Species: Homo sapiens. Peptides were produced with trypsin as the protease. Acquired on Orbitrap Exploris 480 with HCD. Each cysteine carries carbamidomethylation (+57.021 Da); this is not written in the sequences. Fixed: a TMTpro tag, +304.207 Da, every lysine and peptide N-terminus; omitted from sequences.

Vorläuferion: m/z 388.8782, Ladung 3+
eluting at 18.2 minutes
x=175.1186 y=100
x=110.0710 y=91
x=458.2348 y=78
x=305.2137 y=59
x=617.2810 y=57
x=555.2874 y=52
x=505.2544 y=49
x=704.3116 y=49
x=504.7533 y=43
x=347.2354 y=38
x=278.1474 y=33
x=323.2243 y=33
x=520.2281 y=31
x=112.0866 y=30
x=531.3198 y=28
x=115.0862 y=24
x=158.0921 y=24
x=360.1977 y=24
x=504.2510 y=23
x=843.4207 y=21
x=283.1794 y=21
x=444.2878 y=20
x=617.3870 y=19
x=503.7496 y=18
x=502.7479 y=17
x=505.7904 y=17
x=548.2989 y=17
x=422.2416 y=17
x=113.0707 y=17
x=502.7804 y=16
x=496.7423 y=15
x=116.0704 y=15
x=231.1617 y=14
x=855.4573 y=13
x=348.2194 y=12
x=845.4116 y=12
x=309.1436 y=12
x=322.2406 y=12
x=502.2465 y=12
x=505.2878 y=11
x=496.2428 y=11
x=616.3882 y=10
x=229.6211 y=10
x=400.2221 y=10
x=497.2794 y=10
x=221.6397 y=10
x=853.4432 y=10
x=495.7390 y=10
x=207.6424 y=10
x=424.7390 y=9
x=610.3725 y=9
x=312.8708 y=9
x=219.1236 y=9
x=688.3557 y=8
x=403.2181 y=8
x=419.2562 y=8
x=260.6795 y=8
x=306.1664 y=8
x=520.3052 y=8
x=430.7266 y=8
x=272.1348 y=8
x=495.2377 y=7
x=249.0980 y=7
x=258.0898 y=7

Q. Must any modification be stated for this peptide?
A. No modifications to list.

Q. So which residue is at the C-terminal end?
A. Arginine (R)

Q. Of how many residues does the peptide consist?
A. 7 residues in total.

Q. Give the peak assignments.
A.
175.1186 → y1 +R
360.1977 → y3 +AN
520.2281 → y4 +C
617.2810 → y5 +P
309.1436 → y5++
704.3116 → y6 +S
231.1617 → b1++ +R
403.2181 → b4++ +SPC
158.0921 → y1-NH3
272.1348 → y2-NH3
531.3198 → b2-NH3
112.0866 → imm(R-NH3)
305.2137 → tag ion

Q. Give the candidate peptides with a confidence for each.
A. RSPCANR (confidence 99%)